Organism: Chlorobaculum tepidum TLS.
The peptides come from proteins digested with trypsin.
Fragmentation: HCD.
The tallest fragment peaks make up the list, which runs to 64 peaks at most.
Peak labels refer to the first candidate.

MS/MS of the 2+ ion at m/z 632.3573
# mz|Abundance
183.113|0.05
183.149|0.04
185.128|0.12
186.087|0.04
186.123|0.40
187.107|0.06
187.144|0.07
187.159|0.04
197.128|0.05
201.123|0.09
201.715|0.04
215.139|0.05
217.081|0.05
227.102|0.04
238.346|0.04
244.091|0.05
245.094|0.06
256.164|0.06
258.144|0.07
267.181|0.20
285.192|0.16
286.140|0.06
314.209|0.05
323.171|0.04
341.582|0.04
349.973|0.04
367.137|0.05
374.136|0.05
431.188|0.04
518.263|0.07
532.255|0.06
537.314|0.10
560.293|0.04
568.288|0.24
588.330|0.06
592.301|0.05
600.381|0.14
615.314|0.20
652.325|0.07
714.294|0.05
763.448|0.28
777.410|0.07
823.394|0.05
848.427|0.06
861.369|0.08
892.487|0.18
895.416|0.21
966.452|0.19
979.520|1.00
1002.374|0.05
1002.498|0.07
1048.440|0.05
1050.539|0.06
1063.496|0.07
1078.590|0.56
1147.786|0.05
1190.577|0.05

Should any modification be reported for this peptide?
No modification to report.

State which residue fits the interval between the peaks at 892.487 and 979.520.
Taking the difference yields 87.033, in agreement with serine (S), residue mass 87.032.

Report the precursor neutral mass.
1262.700 Da, i.e. (m/z − 1.00728) × 2.

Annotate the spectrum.
y5 at 600.381, y6 +Y at 763.448, y7 +E at 892.487, y8 +S at 979.520, y9 +V at 1078.590, b2 +GK at 186.123, b3 +V at 285.192, b3-H2O at 267.181, AL internal at 185.128, VS internal at 187.107, SE internal at 217.081

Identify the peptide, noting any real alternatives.
GKVSEYALQLR (very high)

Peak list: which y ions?
y5, y6, y7, y8 and y9.